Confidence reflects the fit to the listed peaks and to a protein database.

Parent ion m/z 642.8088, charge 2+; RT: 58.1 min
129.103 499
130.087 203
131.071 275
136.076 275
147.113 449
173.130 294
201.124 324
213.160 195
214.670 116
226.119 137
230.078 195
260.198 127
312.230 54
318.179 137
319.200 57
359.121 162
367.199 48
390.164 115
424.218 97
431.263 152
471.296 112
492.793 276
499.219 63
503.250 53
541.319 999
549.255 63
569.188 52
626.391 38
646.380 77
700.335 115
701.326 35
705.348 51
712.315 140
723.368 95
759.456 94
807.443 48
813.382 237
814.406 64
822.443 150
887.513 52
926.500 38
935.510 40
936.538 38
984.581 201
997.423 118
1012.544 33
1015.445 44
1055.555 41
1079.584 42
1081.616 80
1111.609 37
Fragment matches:
- y1 +K, 147.11
- y3 +YG, 367.20
- y4 +G, 424.22
- y6 +FE, 700.34
- y8 +II, 926.50
- y9 +E, 1055.56
- b2 +ND, 230.08
- b3 +E, 359.12
- y1-H2O, 129.10
- y1-NH3, 130.09
- Y immonium, 136.08
Possible sequences: {"NDEIIFEGYGK": "near certain, 99%"}
Mods: none | Molecular formula: C58H85N13O20 | Calculated mass: 1283.6034 Da | Mass error: -0.3 ppm | Matched intensity: 29% | Bonds covered: 6 of 10 | Protein: Uncharacterized protein (PF3D7_1348600, A0A5K1K8Z2) | Protein's organism: Plasmodium falciparum | Observed mass: 1283.603 Da | Order taken from the database: N1-D2, F6-E7, Y9-G10

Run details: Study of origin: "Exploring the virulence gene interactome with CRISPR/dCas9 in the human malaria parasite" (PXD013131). Taxonomy: Plasmodium falciparum 3D7. The enzyme used for digestion was trypsin. Which instrument and fragmentation? Q Exactive HF-X and HCD.